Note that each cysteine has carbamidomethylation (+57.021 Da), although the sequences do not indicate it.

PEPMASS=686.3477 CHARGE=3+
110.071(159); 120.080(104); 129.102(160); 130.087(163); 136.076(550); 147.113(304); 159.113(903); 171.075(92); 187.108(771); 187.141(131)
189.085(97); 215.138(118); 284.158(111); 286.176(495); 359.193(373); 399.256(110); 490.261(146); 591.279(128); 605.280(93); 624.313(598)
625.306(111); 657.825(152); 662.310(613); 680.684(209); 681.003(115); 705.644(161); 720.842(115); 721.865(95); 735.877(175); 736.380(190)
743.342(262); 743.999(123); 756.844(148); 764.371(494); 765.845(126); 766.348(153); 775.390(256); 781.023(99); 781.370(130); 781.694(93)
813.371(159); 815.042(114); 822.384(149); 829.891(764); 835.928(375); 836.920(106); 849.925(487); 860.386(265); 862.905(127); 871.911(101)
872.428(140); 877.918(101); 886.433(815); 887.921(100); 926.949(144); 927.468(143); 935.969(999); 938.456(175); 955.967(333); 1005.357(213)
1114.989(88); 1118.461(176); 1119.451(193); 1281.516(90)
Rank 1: SVVLMSHLGRPDGVPMPDK with a sodium ion in place of a proton (+21.982 Da); the site is not settled - 90%
Protein's organism: Mus musculus; Precursor neutral mass: 2056.021 Da
Matched peaks:
y17²⁺	935.969
a2	159.113
y16²⁺	886.433
b2	187.108
y15²⁺	829.891
y17³⁺	624.313
b3	286.176
y14²⁺	764.371
b16²⁺	849.925
y3	359.193
b18²⁺	955.967
y1	147.113
b7-H2O	736.380
b14²⁺	735.877
y1-NH3	130.087
y1-H2O	129.102
H immonium	110.071
b4	399.256
y16-NH3²⁺	877.918

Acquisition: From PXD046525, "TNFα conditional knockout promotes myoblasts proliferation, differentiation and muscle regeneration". Source species: Mus musculus. The sample: material: primary myoblasts; genotype: floxed control (Tnf flox); time: 2 days differentiation; extract: cytoplasmic protein fraction. Digestion of the proteins employed trypsin. Instrument: Orbitrap Exploris 480 (fragmentation by HCD).